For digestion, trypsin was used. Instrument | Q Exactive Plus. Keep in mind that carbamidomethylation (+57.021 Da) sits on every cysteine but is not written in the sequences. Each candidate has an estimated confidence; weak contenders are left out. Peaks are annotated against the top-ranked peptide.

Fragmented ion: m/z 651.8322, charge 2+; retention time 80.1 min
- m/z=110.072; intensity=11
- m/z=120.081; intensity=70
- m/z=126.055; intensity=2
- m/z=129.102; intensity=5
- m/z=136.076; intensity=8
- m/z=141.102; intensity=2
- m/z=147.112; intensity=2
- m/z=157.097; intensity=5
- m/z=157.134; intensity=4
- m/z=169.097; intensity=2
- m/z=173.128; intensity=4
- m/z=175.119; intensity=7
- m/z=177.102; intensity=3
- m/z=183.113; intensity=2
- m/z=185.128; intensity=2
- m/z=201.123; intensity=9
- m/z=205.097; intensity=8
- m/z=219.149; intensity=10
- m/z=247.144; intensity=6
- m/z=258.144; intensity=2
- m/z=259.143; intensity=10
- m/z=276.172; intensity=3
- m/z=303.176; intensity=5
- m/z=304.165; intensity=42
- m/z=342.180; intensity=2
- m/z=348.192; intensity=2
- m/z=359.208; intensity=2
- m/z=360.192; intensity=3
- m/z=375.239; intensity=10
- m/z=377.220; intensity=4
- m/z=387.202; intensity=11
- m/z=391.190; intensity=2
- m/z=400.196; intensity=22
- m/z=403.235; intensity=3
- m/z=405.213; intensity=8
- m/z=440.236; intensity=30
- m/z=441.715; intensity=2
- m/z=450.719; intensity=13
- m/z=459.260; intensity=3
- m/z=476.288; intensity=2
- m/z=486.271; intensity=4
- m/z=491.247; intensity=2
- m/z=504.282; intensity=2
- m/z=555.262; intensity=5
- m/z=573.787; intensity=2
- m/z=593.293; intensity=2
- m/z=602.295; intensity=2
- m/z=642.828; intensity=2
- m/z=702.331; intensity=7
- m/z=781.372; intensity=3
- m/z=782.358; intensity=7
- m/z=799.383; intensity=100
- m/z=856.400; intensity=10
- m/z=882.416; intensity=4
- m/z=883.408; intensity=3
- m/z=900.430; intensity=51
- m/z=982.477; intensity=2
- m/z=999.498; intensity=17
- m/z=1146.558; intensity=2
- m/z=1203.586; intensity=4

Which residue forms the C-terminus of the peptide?
Arginine, i.e. R.

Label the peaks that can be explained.
mz,ion
175.119,y1 +R
303.176,y2 +Q
440.236,y3 +H
555.262,y4 +D
702.331,y5 +F
799.383,y6 +P
400.196,y6(2+)
900.430,y7 +T
450.719,y7(2+)
999.498,y8 +V
1146.558,y9 +F
573.787,y9(2+)
1203.586,y10 +G
602.295,y10(2+)
157.097,b2 +VG
304.165,b3 +F
403.235,b4 +V
504.282,b5 +T
781.372,y6-H2O
782.358,y6-NH3
391.190,y6-H2O(2+)
882.416,y7-H2O
883.408,y7-NH3
441.715,y7-H2O(2+)
491.247,y8-H2O(2+)
593.293,y10-H2O(2+)
486.271,b5-H2O
982.477,b9-H2O
129.102,a2
276.172,a3
375.239,a4
476.288,a5
642.828,precursor-H2O(2+)
173.128,int. VT-CO
177.102,int. GF-CO
183.113,int. VT-H2O
201.123,int. VT
205.097,int. GF
219.149,int. FV-CO
247.144,int. FV
348.192,int. FVT
405.213,int. GFVT
110.072,immonium H
120.081,immonium F

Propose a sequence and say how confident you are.
VGFVTPFDHQR
Reliability: 99%
Other contenders: none in contention

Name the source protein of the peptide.
Vitellogenin-A1 (VGA1, Q16927), residues 1250 to 1260 (not unique: other genes encoding it, 6).

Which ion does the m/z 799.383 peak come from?
At m/z 799.383 the ion is y6, which denotes the last 6 residues (PFDHQR), charge 1+.